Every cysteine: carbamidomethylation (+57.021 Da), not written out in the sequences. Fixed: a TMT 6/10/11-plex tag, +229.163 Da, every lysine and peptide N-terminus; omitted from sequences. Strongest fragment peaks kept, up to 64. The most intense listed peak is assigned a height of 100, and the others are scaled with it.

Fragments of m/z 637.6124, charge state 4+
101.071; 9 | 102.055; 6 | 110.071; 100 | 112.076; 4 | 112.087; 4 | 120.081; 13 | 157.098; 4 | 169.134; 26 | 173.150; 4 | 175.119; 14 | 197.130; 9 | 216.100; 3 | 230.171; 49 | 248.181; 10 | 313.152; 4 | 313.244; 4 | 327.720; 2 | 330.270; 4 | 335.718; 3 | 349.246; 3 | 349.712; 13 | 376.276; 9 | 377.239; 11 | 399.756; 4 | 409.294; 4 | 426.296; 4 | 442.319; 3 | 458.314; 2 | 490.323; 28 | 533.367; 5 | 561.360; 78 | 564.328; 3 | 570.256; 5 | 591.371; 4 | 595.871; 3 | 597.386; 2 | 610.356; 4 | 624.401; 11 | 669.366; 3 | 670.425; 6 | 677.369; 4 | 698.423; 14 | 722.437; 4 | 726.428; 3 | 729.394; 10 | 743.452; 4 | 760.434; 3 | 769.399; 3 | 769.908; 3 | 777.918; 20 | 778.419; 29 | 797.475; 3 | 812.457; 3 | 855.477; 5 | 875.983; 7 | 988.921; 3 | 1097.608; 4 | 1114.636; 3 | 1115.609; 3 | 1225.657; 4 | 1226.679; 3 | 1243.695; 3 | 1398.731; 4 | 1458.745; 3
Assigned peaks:
175.119  y1 +R
743.452  y6
1114.636  y9 +EIE
729.394  y12++ +SQQ
777.918  y13++ +P
875.983  y15++ +PV
377.239  b1 +F
490.323  b2 +I
561.360  b3 +A
698.423  b4 +H
349.712  b4++
797.475  b5 +V
597.386  y5-NH3
726.428  y6-NH3
855.477  y7-NH3
1097.608  y9-NH3
1225.657  y10-NH3
677.369  y11-NH3++
769.399  y13-NH3++
349.246  a1
533.367  a3
670.425  a4
169.134  int VP-CO
197.130  int VP
216.100  int SQ
313.152  int PSQ
570.256  int PSQQE
101.071  Q immonium
102.055  E immonium
110.071  H immonium
112.087  R-NH3 immonium
120.081  F immonium
230.171  intact tag
778.419  y13++ 13C
Putative IDs:
  FIAHVPVPSQQEIEEALVRR (secure)
Elemental formula: C112[13C]4H188N31[15N]O32
Share of listed intensity explained: 81%
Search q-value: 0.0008
Neutral mass: 2546.420 Da
Stretches of unproven order: P6-V7, S9-Q11, E12-E14, E15-R19

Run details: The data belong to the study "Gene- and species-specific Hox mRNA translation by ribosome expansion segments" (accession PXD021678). Sample origin: Mus musculus. 4xS1m aptamer RNA affinity pulldown from cryomilled lysates, RNase A elution, reduction/alkylation, trypsin digestion, C18 desalting, TMT 6plex labelling; nano-UPLC C18 180 min gradient, Orbitrap Elite data-dependent top-15 HCD. Sample conditions: strain: C3H/10T1/2; material: cell lysate; extract: 4xS1m aptamer RNA pulldown, RNase A eluate. Protease for the digest: trypsin. For these measurements the instrument was LTQ Orbitrap Elite and fragmentation was done by HCD.